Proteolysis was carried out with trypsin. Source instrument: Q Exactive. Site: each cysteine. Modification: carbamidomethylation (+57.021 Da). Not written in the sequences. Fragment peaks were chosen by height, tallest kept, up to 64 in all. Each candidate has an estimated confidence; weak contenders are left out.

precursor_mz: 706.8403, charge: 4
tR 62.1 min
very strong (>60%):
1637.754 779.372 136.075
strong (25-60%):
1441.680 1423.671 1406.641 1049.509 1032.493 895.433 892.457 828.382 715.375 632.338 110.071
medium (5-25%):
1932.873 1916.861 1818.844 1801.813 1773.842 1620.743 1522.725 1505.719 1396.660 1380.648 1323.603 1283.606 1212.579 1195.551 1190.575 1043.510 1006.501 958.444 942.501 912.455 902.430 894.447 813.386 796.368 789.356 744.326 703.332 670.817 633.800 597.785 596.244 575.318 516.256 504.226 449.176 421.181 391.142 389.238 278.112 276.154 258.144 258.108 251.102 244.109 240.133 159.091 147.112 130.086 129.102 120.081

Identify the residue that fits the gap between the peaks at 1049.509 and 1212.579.
The spacing comes out at 163.070. That corresponds to tyrosine (Y), residue mass 163.063.

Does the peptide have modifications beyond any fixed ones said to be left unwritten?
Yes, it bears oxidation on M19.

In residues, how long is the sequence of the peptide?
A total of 24 residues.

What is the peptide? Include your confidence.
1. QEAHFSLVHYAGTVDYNIM[Oxidation]GWLEK - firm

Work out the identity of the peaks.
{"136.075": "Imm-Y", "1637.754": "b_15-H2O", "779.372": "y_6", "1423.671": "b_13-H2O", "632.338": "y_5", "1032.493": "b_9-NH3", "110.071": "Imm-H", "715.375": "y_6-CH4SO", "1049.509": "b_9", "895.433": "b_8-NH3", "892.457": "y_7", "1441.680": "b_13", "912.455": "b_8", "1195.551": "b_10-NH3", "1323.603": "b_12-NH3", "159.091": "Imm-W", "1212.579": "b_10", "389.238": "y_3", "1932.873": "b_17", "1283.606": "b_11", "147.112": "y_1", "276.154": "y_2", "258.144": "y_2-H2O", "633.800": "b_11-NH3++", "1818.844": "b_16", "129.102": "y_1-H2O", "894.447": "b_8-H2O", "1522.725": "b_14-H2O", "1006.501": "y_8", "130.086": "y_1-NH3", "391.142": "M[Oxidation]GW internal", "244.109": "GW internal", "449.176": "b_4-NH3", "516.256": "b_9-H2O++", "942.501": "y_8-CH4SO", "670.817": "b_12++", "120.081": "Imm-F", "813.386": "b_7", "258.108": "b_2", "596.244": "b_5-NH3", "1801.813": "b_16-NH3", "597.785": "b_10-H2O++", "504.226": "IM[Oxidation]GW internal", "278.112": "YN internal", "575.318": "y_4"}